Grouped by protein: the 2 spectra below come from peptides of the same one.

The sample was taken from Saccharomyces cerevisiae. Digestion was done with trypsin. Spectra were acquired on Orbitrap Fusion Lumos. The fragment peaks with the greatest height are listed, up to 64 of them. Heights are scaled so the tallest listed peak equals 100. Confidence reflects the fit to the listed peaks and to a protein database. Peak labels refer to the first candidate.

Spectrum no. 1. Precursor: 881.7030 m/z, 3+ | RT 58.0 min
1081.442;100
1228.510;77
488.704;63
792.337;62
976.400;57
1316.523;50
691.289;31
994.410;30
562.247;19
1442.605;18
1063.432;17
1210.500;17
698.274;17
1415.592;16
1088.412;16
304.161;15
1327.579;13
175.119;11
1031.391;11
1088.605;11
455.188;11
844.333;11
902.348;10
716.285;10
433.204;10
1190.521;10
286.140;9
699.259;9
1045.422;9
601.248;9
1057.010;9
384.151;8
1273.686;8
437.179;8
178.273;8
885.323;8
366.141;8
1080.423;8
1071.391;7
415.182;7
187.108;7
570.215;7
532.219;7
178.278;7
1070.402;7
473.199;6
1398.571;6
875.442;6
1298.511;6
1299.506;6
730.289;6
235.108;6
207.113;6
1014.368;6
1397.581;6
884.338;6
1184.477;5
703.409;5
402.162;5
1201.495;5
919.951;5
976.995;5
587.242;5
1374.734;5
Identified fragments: 175.119 [y1]; 207.113 [internal-FS-CO]; 235.108 [internal-FS]; 286.140 [internal-GLD]; 304.161 [y2]; 384.151 [b4-H2O]; 402.162 [b4]; 415.182 [internal-EGLD]; 433.204 [y3]; 437.179 [internal-FSW(+15.99)]; 455.188 [b5-H2O]; 473.199 [b5]; 488.704 [y7-H2O^2]; 532.219 [y8-H2O^2]; 562.247 [y4]; 570.215 [b6-NH3]; 587.242 [b6]; 691.289 [y5]; 698.274 [b7-H2O]; 699.259 [b7-NH3]; 716.285 [b7]; 792.337 [y6]; 884.338 [b9-H2O]; 885.323 [b9-NH3]; 902.348 [b9]; 976.400 [y7-H2O]; 994.410 [y7]; 1014.368 [b10-NH3]; 1031.391 [b10]; 1063.432 [y8-H2O]; 1070.402 [b11-H2O]; 1071.391 [b11-NH3]; 1081.442 [y8]; 1088.412 [b11]; 1184.477 [b12-NH3]; 1201.495 [b12]; 1210.500 [y9-H2O]; 1228.510 [y9]; 1298.511 [b13-H2O]; 1299.506 [b13-NH3]; 1316.523 [b13]; 1327.579 [y10]; 1397.581 [b14-H2O]; 1398.571 [b14-NH3]; 1415.592 [b14]; 1442.605 [y11]
Matches: {"EGNTANEGEEGLDVFSW(+15.99)TEEEER": 0.90}

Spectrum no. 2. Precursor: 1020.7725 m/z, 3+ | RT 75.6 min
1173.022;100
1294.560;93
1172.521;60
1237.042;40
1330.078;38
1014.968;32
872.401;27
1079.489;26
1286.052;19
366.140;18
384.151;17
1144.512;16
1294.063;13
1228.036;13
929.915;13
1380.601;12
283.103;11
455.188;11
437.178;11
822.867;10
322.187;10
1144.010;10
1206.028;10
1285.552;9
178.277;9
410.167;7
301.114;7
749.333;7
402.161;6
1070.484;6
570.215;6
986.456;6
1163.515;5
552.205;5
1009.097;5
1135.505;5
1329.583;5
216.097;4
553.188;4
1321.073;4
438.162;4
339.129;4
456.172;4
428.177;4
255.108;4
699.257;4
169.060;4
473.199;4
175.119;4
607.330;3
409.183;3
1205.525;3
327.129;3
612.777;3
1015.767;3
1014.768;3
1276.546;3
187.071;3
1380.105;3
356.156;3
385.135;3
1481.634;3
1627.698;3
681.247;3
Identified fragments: 169.060 [b2-H2O]; 175.119 [y1]; 187.071 [b2]; 216.097 [internal-NT]; 283.103 [b3-H2O]; 301.114 [b3]; 322.187 [y2]; 384.151 [b4-H2O]; 385.135 [b4-NH3]; 402.161 [b4]; 455.188 [b5-H2O]; 456.172 [b5-NH3]; 473.199 [b5]; 570.215 [b6-H2O]; 607.330 [y4]; 612.777 [y9^2]; 699.257 [b7-H2O]; 749.333 [y11^2]; 822.867 [y12^2]; 872.401 [y13^2]; 929.915 [y14^2]; 986.456 [y15^2]; 1014.768 [p-H2O^3]; 1014.968 [y16^2]; 1070.484 [y17-H2O^2]; 1079.489 [y17^2]; 1135.505 [y18-NH3^2]; 1144.010 [y18^2]; 1144.512 [y18^2+i]; 1163.515 [y19-H2O^2]; 1172.521 [y19^2]; 1173.022 [y19^2+i]; 1228.036 [y20-H2O^2]; 1237.042 [y20^2]; 1285.552 [y21-H2O^2]; 1286.052 [y21-NH3^2]; 1294.560 [y21^2]; 1321.073 [y22-H2O^2]; 1330.078 [y22^2]; 1380.601 [y23^2]; 1627.698 [y12-NH3]
Matches: {"EGNTAN(+0.98)EGEEGLDVFSWTEEEEREFR": 0.98}

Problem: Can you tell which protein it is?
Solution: DNA replication licensing factor MCM2 (MCM2, P29469).

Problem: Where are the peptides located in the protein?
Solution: EGNTANEGEEGLDVFSWTEEEER (460-482), EGNTANEGEEGLDVFSWTEEEEREFR (460-485).

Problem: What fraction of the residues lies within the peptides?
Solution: They account for 26 of the protein's 868 residues (3%).